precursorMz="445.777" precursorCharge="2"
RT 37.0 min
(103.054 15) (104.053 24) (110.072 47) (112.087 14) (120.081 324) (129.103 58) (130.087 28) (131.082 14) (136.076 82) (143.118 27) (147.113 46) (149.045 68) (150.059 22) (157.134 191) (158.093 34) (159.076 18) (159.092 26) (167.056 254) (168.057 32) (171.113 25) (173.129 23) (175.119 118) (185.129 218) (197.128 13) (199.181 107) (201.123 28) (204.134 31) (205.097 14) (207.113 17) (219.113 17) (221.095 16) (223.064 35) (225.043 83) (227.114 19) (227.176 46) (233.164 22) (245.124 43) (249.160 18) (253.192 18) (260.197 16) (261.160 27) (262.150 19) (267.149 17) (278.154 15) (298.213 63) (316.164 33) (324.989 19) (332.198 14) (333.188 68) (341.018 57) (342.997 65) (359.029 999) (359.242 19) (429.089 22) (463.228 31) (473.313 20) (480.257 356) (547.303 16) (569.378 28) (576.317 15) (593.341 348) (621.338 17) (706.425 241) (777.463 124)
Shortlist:
1. LAIIFASR [0.99]
Cleavages seen: 7 of 7
Measured neutral mass: 889.539 Da
Stretches of unproven order: none
Fragment assignments: 175.119: y1+ +R | 262.150: y2+ +S | 333.188: y3+ +A | 480.257: y4+ +F | 593.341: y5+ +I | 706.425: y6+ +I | 777.463: y7+ +A | 185.129: b2+ +LA | 298.213: b3+ +I | 158.093: y1-NH3+ | 245.124: y2-NH3+ | 316.164: y3-NH3+ | 463.228: y4-NH3+ | 576.317: y5-NH3+ | 157.134: a2+ | 131.082: internal AS-CO | 159.076: internal AS | 199.181: internal II-CO | 219.113: internal FA | 227.176: internal II | 233.164: internal IF-CO | 261.160: internal IF | 332.198: internal IFA | 112.087: immonium R-NH3 | 120.081: immonium F

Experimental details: Digested with trypsin. Measurements were performed with Q Exactive as the instrument.